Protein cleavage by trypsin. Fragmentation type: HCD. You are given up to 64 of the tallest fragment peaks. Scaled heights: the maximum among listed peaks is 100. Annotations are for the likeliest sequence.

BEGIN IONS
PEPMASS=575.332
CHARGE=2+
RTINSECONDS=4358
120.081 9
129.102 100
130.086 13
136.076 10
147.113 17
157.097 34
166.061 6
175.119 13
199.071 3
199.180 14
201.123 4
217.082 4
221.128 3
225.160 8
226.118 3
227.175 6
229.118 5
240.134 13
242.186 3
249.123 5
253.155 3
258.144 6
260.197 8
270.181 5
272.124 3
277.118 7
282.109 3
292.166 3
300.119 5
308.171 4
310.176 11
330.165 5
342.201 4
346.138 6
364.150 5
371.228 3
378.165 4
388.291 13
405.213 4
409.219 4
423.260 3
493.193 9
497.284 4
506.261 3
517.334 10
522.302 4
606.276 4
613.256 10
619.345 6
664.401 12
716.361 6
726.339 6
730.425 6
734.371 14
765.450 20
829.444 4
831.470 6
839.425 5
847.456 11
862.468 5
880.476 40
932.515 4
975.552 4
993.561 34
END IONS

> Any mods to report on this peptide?
Yes, as follows: carbamylation on the N-terminus.

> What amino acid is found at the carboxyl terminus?
Lysine (K).

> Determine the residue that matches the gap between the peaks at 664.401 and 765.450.
A residue mass of 101.048, that of threonine (T), matches the observed gap of 101.049.

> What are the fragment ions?
y1 +K at 147.11, y2 +L at 260.20, y3 +K at 388.29, y4 +E at 517.33, y5 +F at 664.40, y6 +T at 765.45, y7 +D at 880.48, y8 +L at 993.56, y8 2+ at 497.28, b1 +(carb)-I at 157.10, b2 +L at 270.18, y1-NH3 at 130.09, y7-H2O at 862.47, y8-H2O at 975.55, a1 at 129.10, a2 at 242.19, internal DT-H2O at 199.07, internal LD-CO at 201.12, internal DT at 217.08, internal TF-CO at 221.13, internal LD at 229.12, internal EK-H2O at 240.13, internal TF at 249.12, internal EK at 258.14, internal FE at 277.12, internal LDT at 330.17, internal DTF-H2O at 346.14, internal DTF at 364.15, internal EKL at 371.23, internal TFE at 378.17, internal FEK at 405.21, internal DTFE at 493.19, internal TFEK at 506.26, imm(F) at 120.08

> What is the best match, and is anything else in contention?
(carb)-ILDTFEKLK
Certainty: confident

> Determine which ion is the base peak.
The peak at m/z 129.102 is assigned to a1, which represents the first residue (I), charge 1+, minus CO.